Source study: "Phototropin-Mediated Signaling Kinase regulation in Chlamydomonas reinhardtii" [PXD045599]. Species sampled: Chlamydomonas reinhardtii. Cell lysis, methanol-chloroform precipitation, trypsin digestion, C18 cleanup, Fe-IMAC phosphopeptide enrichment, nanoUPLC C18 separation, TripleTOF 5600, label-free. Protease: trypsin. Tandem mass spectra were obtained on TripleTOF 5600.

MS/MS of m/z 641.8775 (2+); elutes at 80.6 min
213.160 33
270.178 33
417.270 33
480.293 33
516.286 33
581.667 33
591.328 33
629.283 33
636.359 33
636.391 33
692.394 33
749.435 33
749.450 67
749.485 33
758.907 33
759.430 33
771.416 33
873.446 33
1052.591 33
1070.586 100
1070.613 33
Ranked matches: {"VIGTYLGVFVSK": 0.90}
Backbone bonds with an ion: 4 of 11 | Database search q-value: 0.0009 | From protein: Elongation factor 3 (CHLRE_04g222700v5, A8ISZ1)
Fragment annotation: 636.359: y6 | 749.450: y7 +L | 1070.586: y10 +GTY | 213.160: b2 +VI | 270.178: b3 +G | 1052.591: y10-H2O | 516.286: b5-H2O